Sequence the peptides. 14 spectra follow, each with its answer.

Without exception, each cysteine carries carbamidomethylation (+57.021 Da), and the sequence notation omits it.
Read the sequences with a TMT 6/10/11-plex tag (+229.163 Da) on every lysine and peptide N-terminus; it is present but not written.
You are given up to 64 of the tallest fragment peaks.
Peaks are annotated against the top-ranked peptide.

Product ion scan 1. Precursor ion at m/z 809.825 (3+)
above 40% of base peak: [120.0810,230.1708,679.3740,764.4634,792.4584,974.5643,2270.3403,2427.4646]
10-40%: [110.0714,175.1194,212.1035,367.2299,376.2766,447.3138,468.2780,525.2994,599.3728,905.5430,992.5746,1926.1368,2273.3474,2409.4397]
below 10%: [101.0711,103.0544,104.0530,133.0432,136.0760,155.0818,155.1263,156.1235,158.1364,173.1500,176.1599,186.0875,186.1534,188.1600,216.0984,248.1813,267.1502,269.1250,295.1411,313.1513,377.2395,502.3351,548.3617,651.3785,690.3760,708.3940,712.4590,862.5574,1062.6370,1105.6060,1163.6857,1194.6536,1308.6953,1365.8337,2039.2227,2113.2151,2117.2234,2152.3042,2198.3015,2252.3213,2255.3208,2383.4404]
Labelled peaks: {"p": 2427.4646, "imm. F": 120.0810, "whole tag": 230.1708, "y1": 175.1194, "b10": 1926.1368, "imm. Q": 101.0711, "b5": 1062.6370, "y4": 502.3351, "imm. Y": 136.0760, "y9": 1365.8337, "b6": 1163.6857, "b11": 2039.2227, "b12": 2152.3042, "b1": 377.2395, "b3": 862.5574}
ID: FKQAETLYKEILTR (99%)

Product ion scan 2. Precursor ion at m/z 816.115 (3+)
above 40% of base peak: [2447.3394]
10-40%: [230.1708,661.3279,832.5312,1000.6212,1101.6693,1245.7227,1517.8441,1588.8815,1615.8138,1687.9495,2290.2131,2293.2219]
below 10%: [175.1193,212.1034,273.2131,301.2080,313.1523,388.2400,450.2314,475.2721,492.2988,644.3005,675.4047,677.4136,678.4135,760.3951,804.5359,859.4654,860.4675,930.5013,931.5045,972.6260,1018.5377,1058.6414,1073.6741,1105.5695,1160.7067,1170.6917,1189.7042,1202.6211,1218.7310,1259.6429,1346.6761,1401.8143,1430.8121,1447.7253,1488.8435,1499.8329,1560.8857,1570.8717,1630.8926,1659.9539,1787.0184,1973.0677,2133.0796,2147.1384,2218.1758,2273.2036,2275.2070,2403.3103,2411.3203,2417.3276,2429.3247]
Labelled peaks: {"y6": 661.3279, "whole tag": 230.1708, "b4": 832.5312, "b9": 1245.7227, "b6": 1000.6212, "b7": 1101.6693, "y7": 760.3951, "a4": 804.5359, "a6": 972.6260, "b1": 301.2080, "y6-NH3": 644.3005, "y1": 175.1193, "a7": 1073.6741, "a1": 273.2131, "int. PNT": 313.1523, "b2": 388.2400, "b6-NH3^2+": 492.2988, "y8": 859.4654, "b3": 475.2721, "y4": 450.2314, "y9": 930.5013, "b8-H2O": 1170.6917}
ID: ASSKPATSGPSSAVVPNTSSR (99%)

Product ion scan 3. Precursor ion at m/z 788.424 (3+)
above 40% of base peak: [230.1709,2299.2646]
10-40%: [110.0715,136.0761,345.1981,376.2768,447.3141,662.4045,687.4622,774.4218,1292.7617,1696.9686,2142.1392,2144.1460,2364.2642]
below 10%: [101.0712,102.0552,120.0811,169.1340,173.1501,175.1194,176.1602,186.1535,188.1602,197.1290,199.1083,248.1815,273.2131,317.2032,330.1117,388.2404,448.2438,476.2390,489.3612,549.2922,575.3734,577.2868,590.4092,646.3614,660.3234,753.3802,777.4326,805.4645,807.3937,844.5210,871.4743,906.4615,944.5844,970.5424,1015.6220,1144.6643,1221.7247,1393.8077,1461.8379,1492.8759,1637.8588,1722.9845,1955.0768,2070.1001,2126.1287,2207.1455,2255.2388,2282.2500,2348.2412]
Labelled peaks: {"whole tag": 230.1709, "y1": 376.2768, "b1": 345.1981, "y2": 447.3141, "y4": 662.4045, "y8": 1292.7617, "imm. F": 120.0811, "y9": 1393.8077, "a1": 317.2032, "b3": 577.2868, "b2": 476.2390, "y7": 1221.7247, "b5-CH4SO": 807.3937, "b4-CH4SO": 660.3234, "b11-CH4SO": 1637.8588, "y10": 1492.8759, "a3": 549.2922, "y5": 777.4326, "b6-CH4SO": 906.4615, "y14-CH4SO": 1955.0768, "y12-CH4SO": 1722.9845, "a2": 448.2438}
ID: DMTM[Oxidation]FVTASKDNTAK (99%)

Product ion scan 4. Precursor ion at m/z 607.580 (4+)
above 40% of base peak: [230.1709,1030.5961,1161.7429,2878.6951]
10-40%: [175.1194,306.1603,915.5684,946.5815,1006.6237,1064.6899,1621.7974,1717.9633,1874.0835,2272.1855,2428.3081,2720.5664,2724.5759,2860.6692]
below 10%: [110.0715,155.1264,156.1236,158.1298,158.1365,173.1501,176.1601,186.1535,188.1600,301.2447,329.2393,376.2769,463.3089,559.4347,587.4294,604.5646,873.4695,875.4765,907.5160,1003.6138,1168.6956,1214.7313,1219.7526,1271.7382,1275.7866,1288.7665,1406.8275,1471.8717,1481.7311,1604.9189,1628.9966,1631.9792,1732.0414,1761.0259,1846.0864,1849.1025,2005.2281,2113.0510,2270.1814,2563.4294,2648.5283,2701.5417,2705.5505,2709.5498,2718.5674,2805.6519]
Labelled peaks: {"whole tag": 230.1709, "y2": 306.1603, "b4": 946.5815, "y1": 175.1194, "b9": 1761.0259, "y10": 1481.7311, "b8": 1631.9792, "b1": 587.4294, "a1": 559.4347}
ID: KMLDAKEQEMTEMR (90%)

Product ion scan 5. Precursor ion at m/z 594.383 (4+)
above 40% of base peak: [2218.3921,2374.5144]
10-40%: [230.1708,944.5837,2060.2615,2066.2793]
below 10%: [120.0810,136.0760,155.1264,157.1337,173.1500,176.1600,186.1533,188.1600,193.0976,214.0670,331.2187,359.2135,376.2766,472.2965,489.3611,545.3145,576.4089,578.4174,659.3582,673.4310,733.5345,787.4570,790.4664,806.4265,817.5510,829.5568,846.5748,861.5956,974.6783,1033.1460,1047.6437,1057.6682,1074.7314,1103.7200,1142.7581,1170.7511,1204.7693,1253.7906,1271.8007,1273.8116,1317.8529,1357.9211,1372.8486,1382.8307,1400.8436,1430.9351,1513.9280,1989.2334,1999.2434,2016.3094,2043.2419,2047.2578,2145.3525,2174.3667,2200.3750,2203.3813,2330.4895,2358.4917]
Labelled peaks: {"p": 2374.5144, "b4": 944.5837, "whole tag": 230.1708, "b6": 1170.7511, "y8": 1430.9351, "y1": 376.2766, "b8": 1400.8436, "b5": 1057.6682, "y6": 1204.7693, "b1": 359.2135, "y4": 974.6783, "y7": 1317.8529, "b7": 1271.8007, "a8": 1372.8486, "a1": 331.2187, "b7-H2O": 1253.7906, "y11": 2016.3094, "y3": 861.5956, "y5": 1103.7200, "y2": 733.5345, "b9": 1513.9280, "a6": 1142.7581, "b3": 829.5568, "b11": 1999.2434, "b2": 472.2965, "b8-H2O": 1382.8307}
ID: ELKDLLTELQKK (99%)

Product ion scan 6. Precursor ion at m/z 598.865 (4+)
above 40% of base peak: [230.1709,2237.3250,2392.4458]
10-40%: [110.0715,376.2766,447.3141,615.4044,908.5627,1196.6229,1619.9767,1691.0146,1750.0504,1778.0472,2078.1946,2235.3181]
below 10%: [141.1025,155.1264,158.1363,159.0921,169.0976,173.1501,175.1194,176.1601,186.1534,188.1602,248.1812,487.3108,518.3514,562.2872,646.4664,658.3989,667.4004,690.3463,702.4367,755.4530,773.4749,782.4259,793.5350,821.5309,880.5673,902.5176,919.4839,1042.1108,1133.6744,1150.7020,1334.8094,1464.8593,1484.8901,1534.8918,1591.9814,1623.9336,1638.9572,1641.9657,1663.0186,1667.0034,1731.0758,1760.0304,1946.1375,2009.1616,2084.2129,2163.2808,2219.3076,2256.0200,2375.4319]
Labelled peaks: {"p": 2392.4458, "whole tag": 230.1709, "y4": 615.4044, "b8": 1619.9767, "b10": 1778.0472, "y1": 376.2766, "b4": 908.5627, "b9": 1691.0146, "a10": 1750.0504, "y2": 447.3141, "a4": 880.5673, "y5": 702.4367, "y3": 518.3514, "a8": 1591.9814, "y10": 1484.8901, "b12": 1946.1375, "y6": 773.4749, "a9": 1663.0186, "a3": 793.5350, "b6": 1133.6744, "b10-H2O": 1760.0304, "y7": 902.5176, "a2": 646.4664, "b3": 821.5309}
ID: SKFSPQKEASPAAK (99%)

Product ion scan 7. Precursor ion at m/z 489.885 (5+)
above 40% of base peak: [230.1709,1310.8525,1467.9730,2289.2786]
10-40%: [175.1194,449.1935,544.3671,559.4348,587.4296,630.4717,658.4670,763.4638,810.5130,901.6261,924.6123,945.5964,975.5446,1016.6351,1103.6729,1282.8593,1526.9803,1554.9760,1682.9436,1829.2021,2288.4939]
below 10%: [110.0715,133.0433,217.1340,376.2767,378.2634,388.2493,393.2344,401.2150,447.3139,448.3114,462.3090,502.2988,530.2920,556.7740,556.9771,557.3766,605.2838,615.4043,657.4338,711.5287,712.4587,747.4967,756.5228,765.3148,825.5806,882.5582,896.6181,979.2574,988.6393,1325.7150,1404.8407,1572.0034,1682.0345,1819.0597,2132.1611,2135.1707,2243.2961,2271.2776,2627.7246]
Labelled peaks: {"whole tag": 230.1709, "y5": 763.4638, "b1": 587.4296, "y1": 175.1194, "b5": 945.5964, "a1": 559.4348, "b6": 1016.6351, "b7": 1103.6729, "y7": 975.5446, "b12": 1682.9436, "y10-NH3": 1325.7150, "a6": 988.6393, "b3^2+": 388.2493, "a16": 2243.2961, "a3": 747.4967, "b16": 2271.2776}
ID: KGMLGASPNRPDSSGKR (99%)

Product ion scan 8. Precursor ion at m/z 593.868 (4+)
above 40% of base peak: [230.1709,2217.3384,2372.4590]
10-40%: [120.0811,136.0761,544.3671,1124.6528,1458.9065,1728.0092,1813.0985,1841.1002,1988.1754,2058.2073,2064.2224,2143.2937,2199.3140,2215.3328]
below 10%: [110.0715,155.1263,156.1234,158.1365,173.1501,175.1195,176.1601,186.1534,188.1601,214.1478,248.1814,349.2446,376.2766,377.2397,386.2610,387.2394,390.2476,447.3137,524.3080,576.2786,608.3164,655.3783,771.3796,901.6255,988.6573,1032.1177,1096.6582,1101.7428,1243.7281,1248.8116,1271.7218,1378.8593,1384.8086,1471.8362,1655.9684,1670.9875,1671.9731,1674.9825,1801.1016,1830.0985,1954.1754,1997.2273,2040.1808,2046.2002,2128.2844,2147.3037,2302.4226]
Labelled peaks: {"p": 2372.4590, "whole tag": 230.1709, "y3": 544.3671, "imm. F": 120.0811, "b5": 1124.6528, "b1": 377.2397, "b6": 1271.7218, "a5": 1096.6582, "y7": 1248.8116, "y5": 988.6573, "a1": 349.2446, "b8": 1471.8362, "y6": 1101.7428, "a6": 1243.7281, "b7": 1384.8086, "b2": 524.3080, "y2": 447.3137, "y4": 901.6255}
ID: FFNKEFLSKPKA (99%)

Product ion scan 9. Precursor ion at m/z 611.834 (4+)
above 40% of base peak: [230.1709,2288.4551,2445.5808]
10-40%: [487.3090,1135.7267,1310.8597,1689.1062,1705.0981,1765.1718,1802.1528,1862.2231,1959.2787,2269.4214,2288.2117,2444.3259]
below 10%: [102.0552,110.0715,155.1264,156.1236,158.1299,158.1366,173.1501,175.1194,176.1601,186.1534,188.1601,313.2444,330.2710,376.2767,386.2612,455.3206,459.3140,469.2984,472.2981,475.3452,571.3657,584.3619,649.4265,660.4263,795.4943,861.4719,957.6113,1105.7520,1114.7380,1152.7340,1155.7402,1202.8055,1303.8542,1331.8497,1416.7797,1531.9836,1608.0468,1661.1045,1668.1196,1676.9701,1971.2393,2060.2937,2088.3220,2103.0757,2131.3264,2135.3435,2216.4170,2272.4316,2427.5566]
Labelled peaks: {"whole tag": 230.1709, "p": 2444.3259, "y1": 175.1194, "b2": 472.2981, "y9": 1416.7797, "b3": 571.3657, "imm. E": 102.0552}
ID: LEVQAEEERKQVENER (90%)

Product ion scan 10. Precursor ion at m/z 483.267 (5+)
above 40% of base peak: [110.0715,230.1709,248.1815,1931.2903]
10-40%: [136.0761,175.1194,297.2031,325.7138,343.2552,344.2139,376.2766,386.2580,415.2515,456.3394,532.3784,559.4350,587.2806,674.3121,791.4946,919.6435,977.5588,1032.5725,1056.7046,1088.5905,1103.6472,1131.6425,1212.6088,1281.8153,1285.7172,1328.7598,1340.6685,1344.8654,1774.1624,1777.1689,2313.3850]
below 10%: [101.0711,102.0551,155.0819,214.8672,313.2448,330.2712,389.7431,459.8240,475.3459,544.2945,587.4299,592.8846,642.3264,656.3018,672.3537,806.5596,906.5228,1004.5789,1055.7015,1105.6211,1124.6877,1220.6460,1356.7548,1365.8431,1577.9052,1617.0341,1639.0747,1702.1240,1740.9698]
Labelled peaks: {"whole tag": 230.1709, "imm. Y": 136.0761, "b2": 415.2515, "b1": 344.2139, "y1": 175.1194, "y7": 977.5588, "y5": 791.4946, "y8-NH3": 1088.5905, "b3": 544.2945, "y11": 1740.9698, "imm. E": 102.0551, "y10": 1577.9052, "y6": 906.5228, "y9": 1220.6460, "y8": 1105.6211, "b4": 672.3537, "imm. Q": 101.0711}
ID: NAEQYKDQADKASTR (90%)

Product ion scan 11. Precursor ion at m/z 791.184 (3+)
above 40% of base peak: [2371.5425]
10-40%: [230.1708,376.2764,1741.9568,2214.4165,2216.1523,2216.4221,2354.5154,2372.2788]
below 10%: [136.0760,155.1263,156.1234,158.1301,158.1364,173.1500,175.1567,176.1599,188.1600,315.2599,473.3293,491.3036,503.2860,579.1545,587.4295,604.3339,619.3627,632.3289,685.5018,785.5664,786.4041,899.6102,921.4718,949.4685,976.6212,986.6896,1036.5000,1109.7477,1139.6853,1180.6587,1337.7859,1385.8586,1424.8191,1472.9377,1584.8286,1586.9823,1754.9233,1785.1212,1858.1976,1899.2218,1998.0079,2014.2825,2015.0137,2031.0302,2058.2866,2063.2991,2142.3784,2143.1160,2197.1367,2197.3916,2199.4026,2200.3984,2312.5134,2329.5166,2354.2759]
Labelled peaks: {"p": 2371.5425, "whole tag": 230.1708, "y1": 376.2764, "y4": 986.6896, "b4": 899.6102, "y8": 1472.9377, "b1": 587.4295, "y2": 473.3293, "b3": 785.5664, "y11": 1785.1212, "y9": 1586.9823, "b6": 1109.7477, "b10": 1899.2218, "b8": 1385.8586}
ID: KVVNPLFEKRPK (90%)

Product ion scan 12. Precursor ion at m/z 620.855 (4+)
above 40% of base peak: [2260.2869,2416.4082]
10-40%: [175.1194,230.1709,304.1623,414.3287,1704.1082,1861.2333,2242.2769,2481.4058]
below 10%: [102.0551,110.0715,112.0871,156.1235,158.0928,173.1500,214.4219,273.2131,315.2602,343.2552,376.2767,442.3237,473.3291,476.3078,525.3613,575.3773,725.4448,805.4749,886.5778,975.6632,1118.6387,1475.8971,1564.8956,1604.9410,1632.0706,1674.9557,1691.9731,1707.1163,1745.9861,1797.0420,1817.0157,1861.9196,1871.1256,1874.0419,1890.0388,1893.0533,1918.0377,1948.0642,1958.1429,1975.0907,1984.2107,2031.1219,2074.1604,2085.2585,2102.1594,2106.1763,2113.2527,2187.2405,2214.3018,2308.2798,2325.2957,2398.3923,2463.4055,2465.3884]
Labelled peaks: {"whole tag": 230.1709, "y1": 175.1194, "y2": 304.1623, "a2": 414.3287, "b13-CH4SO": 2113.2527, "y13-CH4SO": 1975.0907, "y14-CH4SO": 2074.1604, "y10": 1691.9731, "b1": 343.2552, "b2": 442.3237, "y8": 1475.8971, "a1": 315.2602, "y12-H2O": 1874.0419, "b11-CH4SO": 1871.1256, "y10-NH3": 1674.9557, "y7": 1118.6387, "b3-CH4SO": 525.3613, "imm. E": 102.0551, "b12-CH4SO": 1984.2107, "y1-NH3": 158.0928, "imm. R-NH3": 112.0871, "y9": 1604.9410, "b5-CH4SO": 725.4448}
ID: LVM[Oxidation]AESEKSQKLEER (99%)

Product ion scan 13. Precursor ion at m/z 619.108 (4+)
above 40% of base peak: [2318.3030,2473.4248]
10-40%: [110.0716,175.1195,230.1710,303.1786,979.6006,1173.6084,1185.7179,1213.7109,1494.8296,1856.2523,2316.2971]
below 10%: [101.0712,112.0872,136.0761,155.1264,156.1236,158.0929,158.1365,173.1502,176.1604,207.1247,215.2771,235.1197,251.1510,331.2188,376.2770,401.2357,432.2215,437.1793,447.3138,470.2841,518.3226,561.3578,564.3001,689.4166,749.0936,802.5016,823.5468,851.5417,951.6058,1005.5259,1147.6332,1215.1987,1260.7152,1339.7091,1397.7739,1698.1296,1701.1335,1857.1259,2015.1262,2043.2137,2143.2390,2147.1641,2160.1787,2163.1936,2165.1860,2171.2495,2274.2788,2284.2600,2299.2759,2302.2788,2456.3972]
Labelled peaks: {"p": 2473.4248, "whole tag": 230.1710, "b4": 979.6006, "y1": 175.1195, "y2": 303.1786, "b6": 1213.7109, "imm. H": 110.0716, "a6": 1185.7179, "y10": 1494.8296, "a4": 951.6058, "b12": 2171.2495, "b3": 851.5417, "y8": 1260.7152, "y9": 1397.7739, "imm. Y": 136.0761, "y7": 1147.6332, "a3": 823.5468, "b1": 331.2188, "y3": 432.2215, "imm. Q": 101.0712, "imm. R-NH3": 112.0872, "y1-NH3": 158.0929}
ID: TYKQPHLQTKEEQR (99%)

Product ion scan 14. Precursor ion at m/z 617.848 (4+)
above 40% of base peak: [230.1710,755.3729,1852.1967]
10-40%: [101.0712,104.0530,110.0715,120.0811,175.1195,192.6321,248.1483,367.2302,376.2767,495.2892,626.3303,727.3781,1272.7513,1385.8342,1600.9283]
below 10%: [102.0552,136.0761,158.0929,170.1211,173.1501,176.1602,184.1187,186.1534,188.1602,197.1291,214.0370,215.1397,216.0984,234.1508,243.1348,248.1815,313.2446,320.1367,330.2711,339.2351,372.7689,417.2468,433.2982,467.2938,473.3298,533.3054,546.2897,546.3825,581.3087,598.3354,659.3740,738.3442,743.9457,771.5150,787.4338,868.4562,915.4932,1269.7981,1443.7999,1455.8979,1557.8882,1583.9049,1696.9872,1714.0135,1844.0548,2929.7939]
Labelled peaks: {"whole tag": 230.1710, "b4": 755.3729, "b1": 367.2302, "b2^2+": 248.1483, "b2": 495.2892, "y1": 175.1195, "b3": 626.3303, "y11": 1600.9283, "y8": 1272.7513, "imm. Q": 101.0712, "a4": 727.3781, "imm. M": 104.0530, "y9": 1385.8342, "imm. H": 110.0715, "y5": 659.3740, "y12": 1714.0135, "y3": 417.2468, "a3": 598.3354, "y11-NH3": 1583.9049, "imm. E": 102.0552, "b5": 868.4562, "y4": 546.2897, "a1": 339.2351, "int. EL": 243.1348, "y10^2+": 743.9457, "y6": 787.4338, "int. TL": 215.1397, "b4-NH3": 738.3442, "y7": 915.4932, "int. TL-H2O": 197.1291, "y1-NH3": 158.0929, "y12-NH3": 1696.9872, "a2": 467.2938, "int. NT": 216.0984, "b1^2+": 184.1187}
ID: HQMELNTLKQQLELER (99%)

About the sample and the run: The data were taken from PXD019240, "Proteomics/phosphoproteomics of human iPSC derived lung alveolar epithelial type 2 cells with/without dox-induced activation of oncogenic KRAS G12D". In terms of species, the sample is from Homo sapiens. enzyme=trypsin. Mass spectrometer: Q Exactive HF-X. The software merged each recognised isotope cluster into one peak at charge 1.